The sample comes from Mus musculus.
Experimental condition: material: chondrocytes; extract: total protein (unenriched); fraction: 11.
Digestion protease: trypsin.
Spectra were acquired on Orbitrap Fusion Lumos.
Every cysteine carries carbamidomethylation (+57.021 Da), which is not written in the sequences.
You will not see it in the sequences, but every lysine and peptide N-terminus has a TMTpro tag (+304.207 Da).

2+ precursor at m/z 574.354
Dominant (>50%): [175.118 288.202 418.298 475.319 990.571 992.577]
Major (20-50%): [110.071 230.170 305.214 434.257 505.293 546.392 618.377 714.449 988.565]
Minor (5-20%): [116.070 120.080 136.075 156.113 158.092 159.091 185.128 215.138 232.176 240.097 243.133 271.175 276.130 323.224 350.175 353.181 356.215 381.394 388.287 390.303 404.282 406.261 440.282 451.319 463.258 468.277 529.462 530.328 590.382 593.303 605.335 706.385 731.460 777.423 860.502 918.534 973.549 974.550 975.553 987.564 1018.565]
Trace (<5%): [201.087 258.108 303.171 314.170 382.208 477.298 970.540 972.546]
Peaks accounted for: 175.12: y1 +R; 288.20: y2 +L; 530.33: y4 +IE; 714.45: y6 +AI; 434.26: b1 +E; 505.29: b2 +A; 618.38: b3 +I; 731.46: b4 +I; 860.50: b5 +E; 158.09: y1-NH3; 271.18: y2-NH3; 406.26: a1; 477.30: a2; 590.38: a3; 356.22: int. IIE; 305.21: intact tag
Hits:
1) EAIIELR	almost certain, 98%
Chemical formula: C45[13C]7H91N11[15N]2O15
Explained intensity: 34%
Bond coverage: 6 of 6
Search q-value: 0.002
Protein: RalA-binding protein 1 (Ralbp1, Q62172)
Species: Mus musculus
Measured neutral mass: 1146.693 Da
Residues whose order the peaks leave open: none